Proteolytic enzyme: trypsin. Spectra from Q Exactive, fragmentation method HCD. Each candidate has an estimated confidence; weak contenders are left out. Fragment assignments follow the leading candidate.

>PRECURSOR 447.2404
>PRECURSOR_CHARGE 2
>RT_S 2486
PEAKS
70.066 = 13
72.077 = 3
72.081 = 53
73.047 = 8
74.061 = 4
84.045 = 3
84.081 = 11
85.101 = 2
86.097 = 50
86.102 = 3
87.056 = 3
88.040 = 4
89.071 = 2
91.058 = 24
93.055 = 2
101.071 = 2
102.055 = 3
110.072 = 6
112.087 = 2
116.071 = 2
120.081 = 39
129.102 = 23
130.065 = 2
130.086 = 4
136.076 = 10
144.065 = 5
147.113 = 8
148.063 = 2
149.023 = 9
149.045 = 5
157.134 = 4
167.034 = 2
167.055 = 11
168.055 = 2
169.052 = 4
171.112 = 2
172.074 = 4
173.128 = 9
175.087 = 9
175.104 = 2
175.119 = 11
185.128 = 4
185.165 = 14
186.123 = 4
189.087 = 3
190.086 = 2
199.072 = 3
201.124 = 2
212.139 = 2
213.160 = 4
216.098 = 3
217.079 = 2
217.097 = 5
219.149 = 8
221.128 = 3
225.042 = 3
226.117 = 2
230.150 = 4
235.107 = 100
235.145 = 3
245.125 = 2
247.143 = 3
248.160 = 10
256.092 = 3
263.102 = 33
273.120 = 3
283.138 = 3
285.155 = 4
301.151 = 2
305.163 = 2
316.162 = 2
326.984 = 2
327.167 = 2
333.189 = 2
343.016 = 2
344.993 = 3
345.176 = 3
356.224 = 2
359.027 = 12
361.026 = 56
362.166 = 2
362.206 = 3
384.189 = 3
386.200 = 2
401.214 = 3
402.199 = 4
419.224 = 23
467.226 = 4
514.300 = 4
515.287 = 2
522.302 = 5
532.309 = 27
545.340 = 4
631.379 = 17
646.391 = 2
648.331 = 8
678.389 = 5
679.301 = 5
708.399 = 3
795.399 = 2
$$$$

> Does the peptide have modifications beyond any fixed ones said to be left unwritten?
No reportable modification.

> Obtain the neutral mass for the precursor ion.
892.466 Da, the result of (m/z minus 1.00728) times 2.

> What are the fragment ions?
235.107 a2 | 72.081 imm. V | 86.097 imm. L/I | 120.081 imm. F | 263.102 b2 | 532.309 y5 | 129.102 y1-H2O | 419.224 y4 | 631.379 y6 | 185.165 int VL-CO | 84.081 imm. K-NH3 | 248.160 y2 | 219.149 int FV-CO | 147.113 y1 | 74.061 imm. T | 402.199 y4-NH3 | 213.160 int VL | 285.155 int LGN | 514.300 y5-H2O | 172.074 int GN | 88.040 a1 | 130.086 y1-NH3 | 230.150 y2-H2O | 87.056 imm. N | 345.176 y3-NH3 | 362.206 y3 | 216.098 int NT | 247.143 int FV | 401.214 y4-H2O | 273.120 int GNT | 171.112 int LG | 386.200 int LGNT | 515.287 y5-NH3

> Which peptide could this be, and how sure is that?
1) DFVLGNTK | 99%

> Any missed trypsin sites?
There are none.

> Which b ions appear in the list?
b2.